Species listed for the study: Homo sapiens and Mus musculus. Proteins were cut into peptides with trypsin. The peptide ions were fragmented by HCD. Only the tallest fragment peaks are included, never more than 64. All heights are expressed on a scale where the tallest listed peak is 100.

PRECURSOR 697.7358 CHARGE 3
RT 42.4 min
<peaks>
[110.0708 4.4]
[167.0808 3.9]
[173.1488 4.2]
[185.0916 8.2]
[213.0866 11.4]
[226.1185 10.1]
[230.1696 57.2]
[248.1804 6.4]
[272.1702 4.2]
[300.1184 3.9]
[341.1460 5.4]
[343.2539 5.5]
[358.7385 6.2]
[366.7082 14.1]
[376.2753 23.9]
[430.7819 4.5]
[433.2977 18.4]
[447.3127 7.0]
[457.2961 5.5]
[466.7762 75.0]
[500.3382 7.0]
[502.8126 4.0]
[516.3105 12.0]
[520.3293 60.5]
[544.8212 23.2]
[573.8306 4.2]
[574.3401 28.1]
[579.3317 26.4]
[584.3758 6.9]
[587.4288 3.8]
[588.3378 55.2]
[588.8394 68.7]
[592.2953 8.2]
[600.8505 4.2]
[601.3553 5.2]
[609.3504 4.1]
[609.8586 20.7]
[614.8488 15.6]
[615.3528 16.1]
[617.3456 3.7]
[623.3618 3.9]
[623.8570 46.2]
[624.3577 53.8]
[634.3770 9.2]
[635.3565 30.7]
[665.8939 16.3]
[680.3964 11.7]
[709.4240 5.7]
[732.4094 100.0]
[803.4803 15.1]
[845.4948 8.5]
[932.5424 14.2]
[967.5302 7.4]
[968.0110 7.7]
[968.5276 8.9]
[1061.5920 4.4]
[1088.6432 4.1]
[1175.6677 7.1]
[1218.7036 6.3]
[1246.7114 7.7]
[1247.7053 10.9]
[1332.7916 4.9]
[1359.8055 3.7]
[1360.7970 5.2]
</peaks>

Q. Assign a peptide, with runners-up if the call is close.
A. [+229.1629]-K[+229.1629]ETDVGSALPDSGK[+229.1629] (almost certain)

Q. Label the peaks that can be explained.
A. {"internal PD-CO": 185.0916, "internal PD": 213.0866, "intact tag": 230.1696, "internal PDS": 300.1184, "b2++": 358.7385, "y5++": 366.7082, "y1": 376.2753, "y2": 433.2977, "b4++": 466.7762, "b5++": 516.3105, "y3": 520.3293, "b6++": 544.8212, "b7-H2O++": 579.3317, "b1": 587.4288, "b7++": 588.3378, "b7++ isotope": 588.8394, "b8-H2O++": 614.8488, "b8-H2O++ isotope": 615.3528, "y4-H2O": 617.3456, "b8++": 623.8570, "b8++ isotope": 624.3577, "y4": 635.3565, "b9++": 680.3964, "y5": 732.4094, "y6": 845.4948, "b4": 932.5424, "b6": 1088.6432, "b7": 1175.6677, "a8": 1218.7036, "b8": 1246.7114, "b8 isotope": 1247.7053}

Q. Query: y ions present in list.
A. y1, y2, y3, y4, y5 and y6.

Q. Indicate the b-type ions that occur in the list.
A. b1, b2, b4, b5, b6, b7, b8 and b9.